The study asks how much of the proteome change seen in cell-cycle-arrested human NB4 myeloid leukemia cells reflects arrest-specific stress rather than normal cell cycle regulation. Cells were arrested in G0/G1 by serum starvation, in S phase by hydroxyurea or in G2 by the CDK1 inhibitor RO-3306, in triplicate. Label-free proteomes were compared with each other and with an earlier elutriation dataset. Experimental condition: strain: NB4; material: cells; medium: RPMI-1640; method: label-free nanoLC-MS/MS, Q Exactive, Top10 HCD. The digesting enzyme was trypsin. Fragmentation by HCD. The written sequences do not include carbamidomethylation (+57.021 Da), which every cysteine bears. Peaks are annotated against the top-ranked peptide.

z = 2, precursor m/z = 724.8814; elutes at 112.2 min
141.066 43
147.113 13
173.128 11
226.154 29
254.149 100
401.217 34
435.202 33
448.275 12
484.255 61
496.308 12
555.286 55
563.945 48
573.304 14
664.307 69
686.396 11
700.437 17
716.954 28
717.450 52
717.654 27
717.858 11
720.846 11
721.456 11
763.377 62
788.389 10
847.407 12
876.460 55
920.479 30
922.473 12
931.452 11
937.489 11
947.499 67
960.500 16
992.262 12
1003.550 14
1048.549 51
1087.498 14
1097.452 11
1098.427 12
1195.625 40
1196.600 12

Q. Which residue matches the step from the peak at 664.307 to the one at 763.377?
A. The spacing of 99.070 matches valine (V), whose residue mass is 99.068.

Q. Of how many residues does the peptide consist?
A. 12 residues long.

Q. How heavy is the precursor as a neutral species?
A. From (m/z − 1.00728) × 2 we get 1447.748 Da.

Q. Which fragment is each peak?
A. y1 (147.113), y3 (435.202), y5 (664.307), y6 (763.377), y7 (876.460), y8 (947.499), y9 (1048.549), y10 (1195.625), b1 (141.066), b2 (254.149), b3 (401.217), b5 (573.304), b4-H2O (484.255), a2 (226.154)

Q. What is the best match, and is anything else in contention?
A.
- (+43.01)-PLFTALVTQCQK | confident

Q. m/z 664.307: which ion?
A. You are looking at y5 at m/z 664.307, which corresponds to the last 5 residues (TQCQK), charge 1+.